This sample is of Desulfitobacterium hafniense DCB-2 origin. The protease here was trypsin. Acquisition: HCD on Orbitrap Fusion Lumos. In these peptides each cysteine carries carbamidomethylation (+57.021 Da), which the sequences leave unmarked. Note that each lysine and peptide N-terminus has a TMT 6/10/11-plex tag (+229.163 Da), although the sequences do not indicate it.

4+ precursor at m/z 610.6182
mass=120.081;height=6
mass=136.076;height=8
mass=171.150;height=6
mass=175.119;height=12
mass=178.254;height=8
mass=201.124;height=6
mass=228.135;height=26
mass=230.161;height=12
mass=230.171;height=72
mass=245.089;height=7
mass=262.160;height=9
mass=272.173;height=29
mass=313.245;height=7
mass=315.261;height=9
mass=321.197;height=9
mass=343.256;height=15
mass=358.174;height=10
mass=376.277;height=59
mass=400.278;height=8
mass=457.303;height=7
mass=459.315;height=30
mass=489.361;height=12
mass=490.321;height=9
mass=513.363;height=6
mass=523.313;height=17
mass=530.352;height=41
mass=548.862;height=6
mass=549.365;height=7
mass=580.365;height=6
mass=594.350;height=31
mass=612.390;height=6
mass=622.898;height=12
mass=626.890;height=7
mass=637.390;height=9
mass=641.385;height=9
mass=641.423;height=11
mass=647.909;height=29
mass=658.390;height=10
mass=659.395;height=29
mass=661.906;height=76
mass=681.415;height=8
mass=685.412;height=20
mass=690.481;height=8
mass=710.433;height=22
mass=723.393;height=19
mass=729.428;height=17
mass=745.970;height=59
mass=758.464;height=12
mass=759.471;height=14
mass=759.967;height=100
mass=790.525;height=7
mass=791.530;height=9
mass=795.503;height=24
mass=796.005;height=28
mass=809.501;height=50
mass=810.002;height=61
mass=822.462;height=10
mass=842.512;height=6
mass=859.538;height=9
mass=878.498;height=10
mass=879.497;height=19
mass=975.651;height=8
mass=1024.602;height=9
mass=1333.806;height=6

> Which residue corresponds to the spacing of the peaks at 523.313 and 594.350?
The spacing of 71.037 matches alanine (A), whose residue mass is 71.037.

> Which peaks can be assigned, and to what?
228.135	int(GIG)
230.161	y2-CH4SO(2+)
230.171	whole tag
262.160	y2(2+)
315.261	a1
343.256	b1
376.277	y1
400.278	b2
459.315	y2-CH4SO
513.363	b3
523.313	y2
530.352	y3-CH4SO
594.350	y3
659.395	y4-CH4SO
661.906	b11(2+)
685.412	b5
710.433	b12(2+)
723.393	y4
758.464	y5-CH4SO
759.967	b13(2+)
809.501	b14(2+)
810.002	b14(2+) 13C
822.462	y5
1024.602	b8-NH3

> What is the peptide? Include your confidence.
LGIGDVTRPLAPVVVEAM[Oxidation]K
Reliability: secure, 99%
Alternative assignments: none found

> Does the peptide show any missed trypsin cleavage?
Zero missed sites.